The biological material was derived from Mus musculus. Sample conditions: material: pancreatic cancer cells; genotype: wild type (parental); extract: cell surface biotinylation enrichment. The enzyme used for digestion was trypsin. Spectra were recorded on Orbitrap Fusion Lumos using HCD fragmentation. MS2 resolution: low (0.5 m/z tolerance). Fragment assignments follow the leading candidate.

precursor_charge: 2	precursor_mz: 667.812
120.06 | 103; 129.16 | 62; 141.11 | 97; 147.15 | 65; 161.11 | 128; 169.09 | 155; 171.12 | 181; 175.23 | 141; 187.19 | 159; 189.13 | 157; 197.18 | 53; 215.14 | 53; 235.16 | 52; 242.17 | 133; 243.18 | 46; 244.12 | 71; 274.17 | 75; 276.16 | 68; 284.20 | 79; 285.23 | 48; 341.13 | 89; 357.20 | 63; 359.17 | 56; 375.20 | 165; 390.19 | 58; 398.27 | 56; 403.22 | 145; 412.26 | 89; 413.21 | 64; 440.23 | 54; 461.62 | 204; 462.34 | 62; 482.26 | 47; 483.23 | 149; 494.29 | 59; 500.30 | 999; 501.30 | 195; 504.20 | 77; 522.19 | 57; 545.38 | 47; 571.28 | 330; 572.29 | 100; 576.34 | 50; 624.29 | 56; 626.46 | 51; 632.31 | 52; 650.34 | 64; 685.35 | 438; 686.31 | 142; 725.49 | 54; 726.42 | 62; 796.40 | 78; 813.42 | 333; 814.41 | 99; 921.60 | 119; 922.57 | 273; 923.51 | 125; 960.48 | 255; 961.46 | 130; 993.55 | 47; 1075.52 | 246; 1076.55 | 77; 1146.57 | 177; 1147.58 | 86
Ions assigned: 175.23 y1 +R; 403.22 y3 +PM; 500.30 y4 +P; 571.28 y5 +A; 685.35 y6 +N; 813.42 y7 +Q; 960.48 y8 +F; 1075.52 y9 +D; 1146.57 y10 +A; 189.13 b2 +TS; 375.20 b4 +AD; 522.19 b5 +F; 650.34 b6 +Q; 482.26 y4-H2O; 483.23 y4-NH3; 796.40 y7-NH3; 171.12 b2-H2O; 242.17 b3-H2O; 357.20 b4-H2O; 504.20 b5-H2O; 632.31 b6-H2O; 161.11 a2; 494.29 a5; 120.06 Imm-F; 501.30 y4 13C; 572.29 y5 13C; 686.31 y6 13C; 814.41 y7 13C; 961.46 y8 13C; 1076.55 y9 13C; 1147.58 y10 13C
Candidate: TSADFQNAPPMR, probability 99%
Molecular formula: C56H87N17O19S | Bonds covered: 9 of 11 | Protein's organism: Mus musculus